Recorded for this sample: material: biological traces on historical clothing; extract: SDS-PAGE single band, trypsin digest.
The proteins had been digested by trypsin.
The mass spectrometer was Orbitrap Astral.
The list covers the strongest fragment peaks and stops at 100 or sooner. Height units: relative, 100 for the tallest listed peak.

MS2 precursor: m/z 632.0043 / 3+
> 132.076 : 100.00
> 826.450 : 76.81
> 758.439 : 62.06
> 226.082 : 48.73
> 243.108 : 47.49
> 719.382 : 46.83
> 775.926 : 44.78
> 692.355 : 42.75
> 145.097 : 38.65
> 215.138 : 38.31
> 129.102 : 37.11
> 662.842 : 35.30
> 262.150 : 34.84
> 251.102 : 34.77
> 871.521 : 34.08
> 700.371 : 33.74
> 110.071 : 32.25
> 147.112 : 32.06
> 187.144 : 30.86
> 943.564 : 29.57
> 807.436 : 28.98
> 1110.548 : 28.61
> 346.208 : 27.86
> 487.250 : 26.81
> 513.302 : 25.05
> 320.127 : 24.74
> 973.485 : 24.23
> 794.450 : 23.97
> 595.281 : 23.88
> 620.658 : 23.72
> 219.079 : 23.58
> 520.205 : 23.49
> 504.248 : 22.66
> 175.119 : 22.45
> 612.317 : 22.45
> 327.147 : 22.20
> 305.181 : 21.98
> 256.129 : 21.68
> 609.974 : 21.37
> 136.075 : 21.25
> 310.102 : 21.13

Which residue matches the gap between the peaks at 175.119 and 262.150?
Delta = 87.031; match: serine (S) (residue mass 87.032).

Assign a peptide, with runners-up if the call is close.
NQTLLTLHSLNM[+15.9949]LHSR (confidence 99%)

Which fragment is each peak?
- y14++, 826.450
- b2-NH3, 226.082
- b2, 243.108
- y12++, 719.382
- y13++, 775.926
- y11++, 662.842
- y2, 262.150
- imm(H), 110.071
- y9, 1110.548
- y8++, 487.250
- y8, 973.485
- y14-CH4SO++, 794.450
- y1, 175.119
- y10++, 612.317
Probably mixed in: TAM[+15.9949]AIDAIIAQK, charge 2, m/z 631.34; its peaks: y1 147.112, b3 320.127, y3 346.208, b5 504.248, y7 758.439, y8 871.521